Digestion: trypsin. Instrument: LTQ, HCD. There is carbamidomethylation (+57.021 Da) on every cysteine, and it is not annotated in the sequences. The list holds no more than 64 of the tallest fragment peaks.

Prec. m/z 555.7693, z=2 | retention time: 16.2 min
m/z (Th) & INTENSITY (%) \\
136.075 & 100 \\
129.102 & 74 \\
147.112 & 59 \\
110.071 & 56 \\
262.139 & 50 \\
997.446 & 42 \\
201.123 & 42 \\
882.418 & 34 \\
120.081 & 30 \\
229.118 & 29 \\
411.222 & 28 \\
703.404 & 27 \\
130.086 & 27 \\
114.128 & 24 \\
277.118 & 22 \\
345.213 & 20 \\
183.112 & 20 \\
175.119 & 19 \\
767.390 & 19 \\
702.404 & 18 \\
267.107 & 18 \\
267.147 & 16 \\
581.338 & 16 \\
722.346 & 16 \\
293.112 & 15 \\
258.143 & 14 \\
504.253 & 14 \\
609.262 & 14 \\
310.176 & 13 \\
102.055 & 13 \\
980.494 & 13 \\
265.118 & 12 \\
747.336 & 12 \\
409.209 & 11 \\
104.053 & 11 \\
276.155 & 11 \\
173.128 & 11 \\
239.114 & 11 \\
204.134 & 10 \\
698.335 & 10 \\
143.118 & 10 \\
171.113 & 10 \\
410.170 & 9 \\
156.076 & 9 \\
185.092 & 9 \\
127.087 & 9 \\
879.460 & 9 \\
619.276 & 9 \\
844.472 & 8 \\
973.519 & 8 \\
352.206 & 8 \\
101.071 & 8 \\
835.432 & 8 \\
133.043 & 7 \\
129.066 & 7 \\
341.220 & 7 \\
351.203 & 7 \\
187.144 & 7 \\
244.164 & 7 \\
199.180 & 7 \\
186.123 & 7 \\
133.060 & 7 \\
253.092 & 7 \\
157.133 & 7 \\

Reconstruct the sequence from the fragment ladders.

From precursor m/z 555.7693 and charge 2+, the neutral mass comes to 1109.524 Da.

y ladder from the C-terminus, baseline water + proton = 19.018:
y1 147.112: +128.094 = K
y2 310.176: +163.064 = Y
y3 411.222: +101.046 = T
y 767.390: +356.168 = an unread stretch
y 882.418: +115.028 = D
y 997.446: +115.028 = D
Step from the final y ion to the whole peptide (MH+): 113.09 = L/I

These steps get as far as LDD[gap 356.168]TYK, leaving the gaps open. Each L may be isoleucine.

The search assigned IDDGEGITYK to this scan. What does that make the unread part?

GEGI weighs 356.170, for the gap of 356.168.
Whole peptide: calculated 1109.524 Da, measured 1109.524.

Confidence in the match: 99%
Annotation: y(1) (147.11), y(2) (310.18), y(3) (411.22), y(7) (767.39), y(8) (882.42), y(9) (997.45), b(2) (229.12), y(1)-H2O (129.10), y(1)-NH3 (130.09), a(2) (201.12), immonium E (102.06), immonium Y (136.08)